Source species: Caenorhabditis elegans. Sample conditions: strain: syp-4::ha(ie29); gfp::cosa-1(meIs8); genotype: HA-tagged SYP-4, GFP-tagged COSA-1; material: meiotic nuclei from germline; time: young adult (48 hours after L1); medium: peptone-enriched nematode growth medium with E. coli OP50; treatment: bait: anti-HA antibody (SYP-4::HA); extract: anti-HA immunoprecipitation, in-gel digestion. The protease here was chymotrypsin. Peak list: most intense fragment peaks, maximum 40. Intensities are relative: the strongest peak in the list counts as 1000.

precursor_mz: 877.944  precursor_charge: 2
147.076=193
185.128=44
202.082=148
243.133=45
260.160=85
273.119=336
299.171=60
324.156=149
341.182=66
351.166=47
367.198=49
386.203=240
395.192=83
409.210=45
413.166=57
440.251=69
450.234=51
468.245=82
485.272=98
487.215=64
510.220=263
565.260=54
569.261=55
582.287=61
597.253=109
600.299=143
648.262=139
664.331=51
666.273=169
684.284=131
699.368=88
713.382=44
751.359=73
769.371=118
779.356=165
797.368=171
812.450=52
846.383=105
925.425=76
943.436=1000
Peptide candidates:
#1 SNALVDVLPPEADSSIQ - 99%
Modified residues: none
Molecular formula: C75H123N19O29
Intensity explained: 69%
Bonds covered: 10 of 16
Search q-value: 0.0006
Protein's organism: Caenorhabditis elegans
Precursor neutral mass: 1753.873 Da
Peptide ends: one end was not made by the enzyme
Order taken from the database: S1-N2, P10-S15
Fragment annotation: y1 (147.08), y2 (260.16), y8 (846.38), y9 (943.44), b2 (202.08), b3 (273.12), b4 (386.20), b5 (485.27), b6 (600.30), b7 (699.37), b8 (812.45), y2-NH3 (243.13), y9-H2O (925.43), b5-NH3 (468.25), b6-H2O (582.29), AL internal (185.13), NAL internal (299.17), PPE internal (324.16), PPEA internal (395.19), PEAD internal (413.17), PPEAD internal (510.22), PPEADS internal (597.25)